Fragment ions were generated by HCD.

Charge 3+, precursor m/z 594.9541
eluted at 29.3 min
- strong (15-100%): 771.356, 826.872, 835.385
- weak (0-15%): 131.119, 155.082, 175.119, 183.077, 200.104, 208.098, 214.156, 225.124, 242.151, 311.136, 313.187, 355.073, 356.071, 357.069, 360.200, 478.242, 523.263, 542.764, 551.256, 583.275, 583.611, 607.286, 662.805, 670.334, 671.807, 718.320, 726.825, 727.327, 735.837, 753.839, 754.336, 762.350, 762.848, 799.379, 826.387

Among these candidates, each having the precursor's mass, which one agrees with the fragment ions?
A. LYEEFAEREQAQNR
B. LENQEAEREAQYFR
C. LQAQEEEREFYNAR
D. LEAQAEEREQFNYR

The answer is C, LQAQEEEREFYNAR. Matching b and y ions: 3 for A, 2 for B, 14 for C and 3 for D.

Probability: 99%
Peak assignments: y1 (175.119), int. QA (200.104), a2 (214.156), b2-17 (225.124), b2 (242.151), b3 (313.187), y3 (360.200), y7^2 (478.242), y4 (523.263), y8^2 (542.764), y9^2 (607.286), y10-18^2 (662.805), y5 (670.334), y10^2 (671.807), y11-18^2 (726.825), y11-17^2 (727.327), y11^2 (735.837), y12-18^2 (762.350), y12-17^2 (762.848), y12^2 (771.356), y6 (799.379), y13-18^2 (826.387), y13-17^2 (826.872), y13^2 (835.385)